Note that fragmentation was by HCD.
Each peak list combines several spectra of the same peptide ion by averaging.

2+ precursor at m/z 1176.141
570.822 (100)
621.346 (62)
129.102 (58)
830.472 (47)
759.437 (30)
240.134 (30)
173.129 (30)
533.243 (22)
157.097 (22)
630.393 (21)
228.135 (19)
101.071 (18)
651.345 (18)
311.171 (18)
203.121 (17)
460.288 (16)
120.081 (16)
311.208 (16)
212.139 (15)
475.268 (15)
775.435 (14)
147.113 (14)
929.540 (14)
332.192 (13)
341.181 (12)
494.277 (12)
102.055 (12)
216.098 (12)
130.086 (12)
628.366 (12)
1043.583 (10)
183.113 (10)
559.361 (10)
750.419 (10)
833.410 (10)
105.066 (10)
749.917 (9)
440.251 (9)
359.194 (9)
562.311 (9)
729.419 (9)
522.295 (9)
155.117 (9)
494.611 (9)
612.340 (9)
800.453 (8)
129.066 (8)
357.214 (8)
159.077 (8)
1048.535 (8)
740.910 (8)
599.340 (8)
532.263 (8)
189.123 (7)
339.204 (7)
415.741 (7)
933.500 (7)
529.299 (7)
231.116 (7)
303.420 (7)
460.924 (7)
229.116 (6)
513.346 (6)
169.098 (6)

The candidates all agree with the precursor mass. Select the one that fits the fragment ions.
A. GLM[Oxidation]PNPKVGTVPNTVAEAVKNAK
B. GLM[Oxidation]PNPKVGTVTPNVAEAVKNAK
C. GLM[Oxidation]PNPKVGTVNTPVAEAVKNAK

Answer: B

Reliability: 98%
Peaks accounted for:
570.82 y11²⁺
621.35 y12²⁺
129.10 y1-H2O
830.47 y8
759.44 y7
630.39 y6
311.17 PNV internal
460.29 y4
147.11 y1
929.54 y9
332.19 y3
102.06 immonium E
130.09 y1-NH3
1043.58 y10
559.36 y5
750.42 y15²⁺+i
749.92 y15²⁺
359.19 GTVT internal
562.31 y11-NH3²⁺
612.34 y12-H2O²⁺
357.21 VGTV internal
740.91 y15-H2O²⁺